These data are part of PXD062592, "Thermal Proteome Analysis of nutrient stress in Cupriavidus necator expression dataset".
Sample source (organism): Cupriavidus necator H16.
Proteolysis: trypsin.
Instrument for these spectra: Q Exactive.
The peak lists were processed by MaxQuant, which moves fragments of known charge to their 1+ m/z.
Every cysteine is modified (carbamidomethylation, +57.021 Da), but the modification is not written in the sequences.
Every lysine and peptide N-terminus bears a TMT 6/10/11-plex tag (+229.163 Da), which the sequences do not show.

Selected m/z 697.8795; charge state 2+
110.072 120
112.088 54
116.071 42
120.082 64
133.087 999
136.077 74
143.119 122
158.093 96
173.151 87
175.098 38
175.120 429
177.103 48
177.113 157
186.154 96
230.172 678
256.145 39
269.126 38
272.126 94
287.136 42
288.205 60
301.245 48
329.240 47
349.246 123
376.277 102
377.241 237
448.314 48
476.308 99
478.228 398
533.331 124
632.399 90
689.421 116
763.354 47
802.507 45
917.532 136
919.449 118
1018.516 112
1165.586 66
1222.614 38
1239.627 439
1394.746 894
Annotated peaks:
Imm-R-NH3 112.088
Imm-F 120.082
y1-NH3 158.093
y1 175.120
whole tag 230.172
y2-NH3 287.136
a1 349.246
b1 377.241
a2 448.314
b2 476.308
y4 478.228
b3 533.331
b4 632.399
b5 689.421
y7 763.354
b6 802.507
b7 917.532
y9 919.449
y10 1018.516
p 1394.746
Best match: FVGVGLDSSER (prob. 0.99)
Modifications: only the fixed ones; Molecular formula: C58[13C]4H100N15[15N]O20; Calculated mass: 1393.7404 Da; Matched intensity: 59%; Bond coverage: 8 of 10; From protein: Adenine deaminase (H16_A1014, Q0KCW5); Protein positions: 166-176; Neutral mass: 1393.744 Da